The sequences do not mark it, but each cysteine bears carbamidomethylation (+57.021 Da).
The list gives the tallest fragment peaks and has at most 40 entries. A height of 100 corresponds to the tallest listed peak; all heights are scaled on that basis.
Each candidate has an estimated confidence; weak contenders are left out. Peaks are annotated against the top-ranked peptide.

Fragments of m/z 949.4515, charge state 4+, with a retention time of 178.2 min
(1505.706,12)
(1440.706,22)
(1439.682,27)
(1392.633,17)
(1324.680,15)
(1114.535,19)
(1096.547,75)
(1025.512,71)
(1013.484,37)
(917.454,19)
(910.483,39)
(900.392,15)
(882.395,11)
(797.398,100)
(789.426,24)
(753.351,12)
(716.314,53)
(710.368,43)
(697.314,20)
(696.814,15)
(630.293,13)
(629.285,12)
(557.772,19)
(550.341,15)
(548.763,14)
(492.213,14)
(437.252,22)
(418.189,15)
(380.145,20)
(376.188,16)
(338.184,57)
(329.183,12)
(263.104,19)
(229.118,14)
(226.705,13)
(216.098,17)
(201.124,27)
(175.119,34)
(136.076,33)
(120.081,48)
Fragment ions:
ion	m/z
y1+ +R	175.119
y2+ +Y	338.184
y3+ +V	437.252
y4+ +L	550.341
y5+ +C	710.368
y6+ +S	797.398
y7+ +L	910.483
y8+ +D	1025.512
y9+ +A	1096.547
y11+ +DL	1324.680
y12+ +D	1439.682
b3+ +RM(ox)N	418.189
b5+ +PN	629.285
b6+ +S	716.314
b8+ +PS	900.392
b9+ +I	1013.484
b10+ +T	1114.535
b10++	557.772
b12+ +YD	1392.633
b12++	696.814
b13+ +I	1505.706
b13++	753.351
b16++ +SQL	917.454
b8-H2O+	882.395
b10-H2O++	548.763
b11-H2O++	630.293
internal SI	201.124
internal SQ	216.098
internal DI	229.118
internal FD	263.104
internal ISQ	329.183
internal LFD	376.188
internal TYD	380.145
F immonium	120.081
Y immonium	136.076
b12++ isotope	697.314
ID: RM(ox)NPNSPSITYDISQLFDFIDDLADLSCLVYR (90%)
Modified residues: oxidation on M2; Chemical formula: C167H256N42O55S2; Theoretical neutral mass: 3793.7968 Da; Explained intensity: 93%; Bond coverage: 20 of 31; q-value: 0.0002; Protein: Enhancer of rudimentary homolog (ERH, P84090); Protein positions: 42-73; Species: Homo sapiens; Measured neutral mass: 3793.777 Da

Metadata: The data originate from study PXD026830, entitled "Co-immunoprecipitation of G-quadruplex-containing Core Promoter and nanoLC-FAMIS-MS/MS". The sample material stems from Homo sapiens. The sample: strain: HEK293T; material: nuclear extract; extract: pull-down with biotinylated G4-containing core promoter DNA; treatment: TMPyP4; dose: 20 µM. The digestion used trypsin. Recorded with HCD fragmentation (instrument: Orbitrap Exploris 480).